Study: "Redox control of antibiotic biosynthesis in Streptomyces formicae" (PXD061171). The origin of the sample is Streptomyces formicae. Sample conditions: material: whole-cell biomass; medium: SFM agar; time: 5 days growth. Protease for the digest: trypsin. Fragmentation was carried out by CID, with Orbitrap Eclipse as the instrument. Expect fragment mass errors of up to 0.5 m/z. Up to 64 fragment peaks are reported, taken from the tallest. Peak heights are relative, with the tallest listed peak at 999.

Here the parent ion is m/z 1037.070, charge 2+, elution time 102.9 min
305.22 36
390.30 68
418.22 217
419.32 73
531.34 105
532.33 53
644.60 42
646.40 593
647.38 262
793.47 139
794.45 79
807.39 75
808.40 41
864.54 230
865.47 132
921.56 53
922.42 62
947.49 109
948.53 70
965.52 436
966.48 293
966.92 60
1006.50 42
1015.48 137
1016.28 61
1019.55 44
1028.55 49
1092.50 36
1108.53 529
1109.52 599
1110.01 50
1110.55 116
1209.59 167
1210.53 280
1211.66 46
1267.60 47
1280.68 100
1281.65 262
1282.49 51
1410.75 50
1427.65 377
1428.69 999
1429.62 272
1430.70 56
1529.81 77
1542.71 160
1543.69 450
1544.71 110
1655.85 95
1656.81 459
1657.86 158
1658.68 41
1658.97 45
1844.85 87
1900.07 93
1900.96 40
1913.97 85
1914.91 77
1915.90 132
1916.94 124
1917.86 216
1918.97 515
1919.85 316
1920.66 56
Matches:
* [+304.2071]-LIDFATPGFYVEQLR, 0.99
Theoretical neutral mass: 2072.1267 Da | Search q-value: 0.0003 | Protein: Dimethylglycine N-methyltransferase (KY5_7985c, A0A291QND0) | Location: 194-208 | Neutral mass: 2072.125 Da
Matched peaks:
305.22 36 ?
390.30 68 a1+
418.22 217 b1+
419.32 73 b1+ 13C
531.34 105 b2+
532.33 53 ?
644.60 42 ?
646.40 593 b3+
647.38 262 b3+ 13C
793.47 139 b4+
794.45 79 b4+ 13C
807.39 75 y6+
808.40 41 y6+ 13C
864.54 230 b5+
865.47 132 b5+ 13C
921.56 53 ?
922.42 62 ?
947.49 109 b6-H2O+
948.53 70 ?
965.52 436 b6+
966.48 293 b6+ 13C
966.92 60 ?
1006.50 42 ?
1015.48 137 ?
1016.28 61 ?
1019.55 44 ?
1028.55 49 ?
1092.50 36 ?
1108.53 529 y9+
1109.52 599 ?
1110.01 50 ?
1110.55 116 ?
1209.59 167 y10+
1210.53 280 ?
1211.66 46 ?
1267.60 47 ?
1280.68 100 y11+
1281.65 262 ?
1282.49 51 ?
1410.75 50 y12-NH3+
1427.65 377 y12+
1428.69 999 ?
1429.62 272 ?
1430.70 56 ?
1529.81 77 ?
1542.71 160 y13+
1543.69 450 ?
1544.71 110 ?
1655.85 95 y14+
1656.81 459 ?
1657.86 158 b12+
1658.68 41 b12+ 13C
1658.97 45 ?
1844.85 87 ?
1900.07 93 ?
1900.96 40 ?
1913.97 85 ?
1914.91 77 ?
1915.90 132 ?
1916.94 124 ?
1917.86 216 ?
1918.97 515 ?
1919.85 316 ?
1920.66 56 ?